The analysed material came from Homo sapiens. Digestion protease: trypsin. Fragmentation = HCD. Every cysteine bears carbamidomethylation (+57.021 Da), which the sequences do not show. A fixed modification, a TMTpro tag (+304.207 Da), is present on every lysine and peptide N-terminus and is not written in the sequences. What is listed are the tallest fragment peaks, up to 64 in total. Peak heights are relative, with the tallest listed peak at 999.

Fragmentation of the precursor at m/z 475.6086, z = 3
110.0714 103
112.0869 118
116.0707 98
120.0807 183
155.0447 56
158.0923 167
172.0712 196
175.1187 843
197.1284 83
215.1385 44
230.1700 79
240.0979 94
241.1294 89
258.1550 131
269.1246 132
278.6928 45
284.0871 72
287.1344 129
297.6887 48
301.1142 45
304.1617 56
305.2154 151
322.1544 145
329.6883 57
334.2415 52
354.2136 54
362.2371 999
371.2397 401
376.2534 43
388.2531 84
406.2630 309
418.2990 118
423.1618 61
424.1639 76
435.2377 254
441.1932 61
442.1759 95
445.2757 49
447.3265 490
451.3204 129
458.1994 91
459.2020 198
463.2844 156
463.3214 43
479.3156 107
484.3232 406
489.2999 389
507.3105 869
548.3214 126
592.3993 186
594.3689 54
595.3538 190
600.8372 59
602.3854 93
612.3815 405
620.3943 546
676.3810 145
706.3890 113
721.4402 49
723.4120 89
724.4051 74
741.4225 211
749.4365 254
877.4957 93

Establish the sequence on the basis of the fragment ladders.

The precursor ion at m/z 475.6086 carries charge 3+, so its neutral mass is 1423.804 Da.

Take water plus a proton (19.018) as the start and read the y series from the C-terminus:
y1 175.1187: +156.1009 = R
y2 322.1544: +147.0357 = M(+15.99)
y3 435.2377: +113.0833 = L/I
y4 548.3214: +113.0837 = L/I
y5 676.3810: +128.0596 = Q
How far from the last y ion to MH+? 748.43 = an open gap

Stepping through the b ions from the N-terminus, beginning from a proton (1.007):
b1 406.2630: +405.2557 = T with the terminal +304.21
b2 507.3105: +101.0475 = T
b3 620.3943: +113.0838 = L/I
b4 749.4365: +129.0422 = E
b5 877.4957: +128.0592 = Q

Spectrum assigned to TTLEQLLM[+15.9949]R (calc. 1423.803 Da). The ladders do not distinguish L from I.

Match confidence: high
Peak identities: b(2) (507.3105) | y(1) (175.1187) | b(3) (620.3943) | y(4)-CH4SO (484.3232) | y(5)-CH4SO (612.3815) | y(3)-CH4SO (371.2397) | b(2)-H2O (489.2999) | b(1) (406.2630) | b(4) (749.4365) | y(3) (435.2377) | y(6)-CH4SO (741.4225) | a(3) (592.3993) | y(1)-NH3 (158.0923) | intact tag (305.2154) | y(2) (322.1544) | y(5) (676.3810) | y(2)-CH4SO (258.1550) | y(4) (548.3214) | imm. R-NH3 (112.0869) | a(2) (479.3156) | b(5) (877.4957) | b(3)-H2O (602.3854) | a(4) (721.4402)